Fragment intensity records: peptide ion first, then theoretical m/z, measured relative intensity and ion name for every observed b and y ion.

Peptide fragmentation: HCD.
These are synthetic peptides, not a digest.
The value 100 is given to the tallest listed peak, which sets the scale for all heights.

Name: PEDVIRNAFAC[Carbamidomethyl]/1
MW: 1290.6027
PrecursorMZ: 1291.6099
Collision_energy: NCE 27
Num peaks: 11
342.130 6 b3
441.198 8 b4
554.282 7 b5
710.383 18 b6
738.335 4 y6
824.426 8 b7
851.419 8 y7
950.488 100 y8
1042.532 4 b9
1065.515 31 y9
1113.569 33 b10

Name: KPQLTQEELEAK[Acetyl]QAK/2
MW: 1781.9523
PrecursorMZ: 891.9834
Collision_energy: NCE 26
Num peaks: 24
147.113 6 y1
218.150 14 y2
226.155 26 b2
346.208 25 y3
467.298 8 b4
516.314 13 y4
568.345 9 b5
587.351 31 y5
716.394 10 y6
719.383 10 b12 2+
818.931 22 b14 2+
825.446 7 b7
827.936 100 y14 2+
829.478 8 y7
958.520 10 y8
1067.573 13 b9
1087.563 8 y9
1196.616 31 b10
1267.653 28 b11
1316.669 41 y11
1429.753 19 y12
1437.758 31 b12
1557.812 10 y13
1565.817 14 b13

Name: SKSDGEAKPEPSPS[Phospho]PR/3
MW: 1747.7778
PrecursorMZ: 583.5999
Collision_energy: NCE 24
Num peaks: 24
216.134 31 b2
272.172 60 y2
303.166 4 b3
360.657 6 y6 2+
402.198 2 b8 2+
418.193 7 b4
473.705 15 y8 2+
515.246 16 b10 2+
536.223 4 y4
537.753 1 y9 2+
563.772 2 b11 2+
573.271 8 y10 2+
604.257 5 b6
607.288 6 b12 2+
637.792 1 y11 2+
666.303 11 y12 2+
675.294 10 b7
720.308 18 y6
723.817 12 y13 2+
739.314 15 b14 2+
767.333 100 y14 2+
803.389 12 b8
946.403 14 y8
1029.485 4 b10